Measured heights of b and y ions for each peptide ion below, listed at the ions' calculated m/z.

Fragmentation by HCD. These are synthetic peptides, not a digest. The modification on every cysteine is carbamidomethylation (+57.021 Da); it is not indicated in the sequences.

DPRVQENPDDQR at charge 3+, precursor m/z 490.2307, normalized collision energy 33
<peaks>
175.119 -> I=0.17 y1
213.087 -> I=0.07 b2
298.661 -> I=0.08 b5(2+)
303.178 -> I=0.64 y2
315.646 -> I=0.52 y5(2+)
363.182 -> I=0.06 b6(2+)
369.188 -> I=0.04 b3
418.204 -> I=0.21 y3
420.204 -> I=0.03 b7(2+)
468.257 -> I=0.11 b4
533.231 -> I=0.35 y4
596.315 -> I=0.09 b5
630.284 -> I=1.00 y5
725.358 -> I=0.21 b6
744.327 -> I=0.08 y6
839.401 -> I=0.06 b7
873.370 -> I=0.03 y7
</peaks>

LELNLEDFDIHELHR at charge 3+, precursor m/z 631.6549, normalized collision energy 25
<peaks>
175.119 -> I=0.02 y1
243.134 -> I=0.32 b2
346.185 -> I=0.01 y5(2+)
356.218 -> I=0.04 b3
402.727 -> I=0.05 y6(2+)
425.262 -> I=0.03 y3
470.261 -> I=0.03 b4
533.775 -> I=0.05 y8(2+)
554.305 -> I=0.02 y4
591.289 -> I=0.12 y9(2+)
655.810 -> I=0.30 y10(2+)
691.363 -> I=0.04 y5
712.352 -> I=0.26 y11(2+)
769.373 -> I=0.48 y12(2+)
804.448 -> I=0.03 y6
825.915 -> I=1.00 y13(2+)
890.437 -> I=0.22 y14(2+)
919.474 -> I=0.01 y7
1181.570 -> I=0.02 y9
1310.612 -> I=0.01 y10
</peaks>

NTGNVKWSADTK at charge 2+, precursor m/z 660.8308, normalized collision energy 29
<peaks>
147.113 -> I=0.13 y1
248.160 -> I=0.61 y2
273.119 -> I=0.54 b3
354.172 -> I=0.02 y6(2+)
363.187 -> I=0.12 y3
434.225 -> I=0.16 y4
521.257 -> I=0.49 y5
524.775 -> I=0.19 y9(2+)
553.285 -> I=0.05 y10(2+)
603.809 -> I=0.35 y11(2+)
614.326 -> I=0.26 b6
707.336 -> I=1.00 y6
800.405 -> I=0.17 b7
835.431 -> I=0.03 y7
887.437 -> I=0.04 b8
958.474 -> I=0.03 b9
1048.542 -> I=0.25 y9
1073.501 -> I=0.10 b10
1174.549 -> I=0.03 b11
</peaks>

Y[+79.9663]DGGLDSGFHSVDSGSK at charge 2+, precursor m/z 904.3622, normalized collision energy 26
<peaks>
147.113 -> I=0.04 y1
291.166 -> I=0.04 y3
378.198 -> I=0.32 y4
473.107 -> I=0.04 b4
493.225 -> I=0.18 y5
554.257 -> I=0.05 y11(2+)
586.191 -> I=0.04 b5
592.294 -> I=0.08 y6
611.770 -> I=0.04 y12(2+)
679.326 -> I=0.20 y7
696.823 -> I=0.05 y14(2+)
701.218 -> I=0.09 b6
725.334 -> I=1.00 y15(2+)
782.847 -> I=0.04 y16(2+)
816.385 -> I=0.16 y8
963.453 -> I=0.04 y9
1020.474 -> I=0.08 y10
1107.506 -> I=0.29 y11
1129.399 -> I=0.12 b10
1222.533 -> I=0.16 y12
1430.526 -> I=0.18 b13
</peaks>

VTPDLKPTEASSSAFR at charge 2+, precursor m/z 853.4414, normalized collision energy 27
<peaks>
175.119 -> I=0.01 y1
201.123 -> I=0.05 b2
298.176 -> I=0.02 b3
413.203 -> I=0.03 b4
526.287 -> I=0.12 b5
526.754 -> I=0.04 y10(2+)
590.801 -> I=0.10 y11(2+)
647.344 -> I=0.14 y12(2+)
704.857 -> I=0.01 y13(2+)
725.358 -> I=0.04 y7
753.383 -> I=1.00 y14(2+)
803.907 -> I=0.13 y15(2+)
955.448 -> I=0.02 y9
1052.501 -> I=0.93 y10
1180.596 -> I=0.12 y11
1293.680 -> I=0.03 y12
1408.707 -> I=0.01 y13
1505.759 -> I=0.06 y14
</peaks>

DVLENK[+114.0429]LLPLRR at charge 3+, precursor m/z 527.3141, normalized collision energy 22
<peaks>
215.103 -> I=0.16 b2
327.724 -> I=0.01 y5(2+)
328.187 -> I=0.03 b3
457.229 -> I=0.01 b4
562.357 -> I=0.08 y8(2+)
626.878 -> I=0.28 y9(2+)
683.420 -> I=1.00 y10(2+)
</peaks>

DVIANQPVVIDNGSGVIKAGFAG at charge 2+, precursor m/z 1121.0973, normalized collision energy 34
<peaks>
147.076 -> I=0.04 y2
215.103 -> I=0.86 b2
294.145 -> I=0.04 y3
328.187 -> I=1.00 b3
399.224 -> I=0.42 b4
422.203 -> I=0.10 y5
513.267 -> I=0.21 b5
550.298 -> I=0.62 y6
641.325 -> I=0.40 b6
663.382 -> I=0.31 y7
738.378 -> I=0.05 b7
762.451 -> I=0.04 y8
800.938 -> I=0.06 y17(2+)
819.472 -> I=0.09 y9
837.446 -> I=0.03 b8
906.504 -> I=0.06 y10
910.499 -> I=0.06 b18(2+)
963.526 -> I=0.13 y11
1077.569 -> I=0.21 y12
1192.596 -> I=0.27 y13
1305.680 -> I=0.22 y14
1404.748 -> I=0.10 y15
1600.869 -> I=0.08 y17
</peaks>

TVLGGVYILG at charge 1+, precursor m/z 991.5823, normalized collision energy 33
<peaks>
189.123 -> I=0.18 y2
201.123 -> I=0.58 b2
314.207 -> I=0.36 b3
428.250 -> I=0.56 b5
465.271 -> I=0.14 y4
527.319 -> I=1.00 b6
690.382 -> I=0.88 b7
803.466 -> I=0.28 b8
</peaks>

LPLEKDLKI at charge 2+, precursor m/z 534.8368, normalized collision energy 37
<peaks>
132.102 -> I=0.18 y1
211.144 -> I=0.82 b2
260.197 -> I=0.59 y2
324.228 -> I=0.07 b3
348.700 -> I=0.02 b6(2+)
373.226 -> I=0.03 y6(2+)
373.281 -> I=0.36 y3
429.768 -> I=0.06 y7(2+)
453.271 -> I=0.11 b4
469.289 -> I=0.19 b8(2+)
478.295 -> I=1.00 y8(2+)
488.308 -> I=0.16 y4
616.403 -> I=0.29 y5
696.393 -> I=0.85 b6
745.445 -> I=0.57 y6
809.477 -> I=0.08 b7
858.529 -> I=0.58 y7
937.572 -> I=0.05 b8
955.582 -> I=0.33 y8
</peaks>